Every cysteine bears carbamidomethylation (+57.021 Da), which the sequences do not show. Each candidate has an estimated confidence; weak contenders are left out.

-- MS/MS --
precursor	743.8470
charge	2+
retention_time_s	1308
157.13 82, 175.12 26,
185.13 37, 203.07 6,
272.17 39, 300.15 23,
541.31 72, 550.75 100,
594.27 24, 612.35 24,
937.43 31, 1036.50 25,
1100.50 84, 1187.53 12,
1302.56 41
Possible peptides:
1) AIDSPDEM(+15.99)APTAPR - 99%
Mods: oxidation on M8 | Molecular formula: C61H99N17O24S | Monoisotopic mass: 1485.6770 Da | Mass error: +1.7 ppm | Matched intensity: 95% | Bonds covered: 7 of 13 | Neutral mass: 1485.679 Da | Specificity: one end was not made by the enzyme
Ions assigned:
| m/z | ion |
|---|---|
| 157.13 | a2 |
| 175.12 | y1 |
| 185.13 | b2 |
| 203.07 | int DS |
| 272.17 | y2 |
| 300.15 | b3 |
| 541.31 | y5 |
| 550.75 | y10^2+ |
| 594.27 | y11^2+ |
| 612.35 | y6 |
| 1036.50 | y10-CH4SO |
| 1100.50 | y10 |
| 1187.53 | y11 |
| 1302.56 | y12 |

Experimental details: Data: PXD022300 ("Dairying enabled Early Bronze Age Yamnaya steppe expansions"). Experimental condition: organism: Homo sapiens; material: dental calculus (ancient). Proteins were proteolysed with trypsin. Which instrument? Q Exactive HF.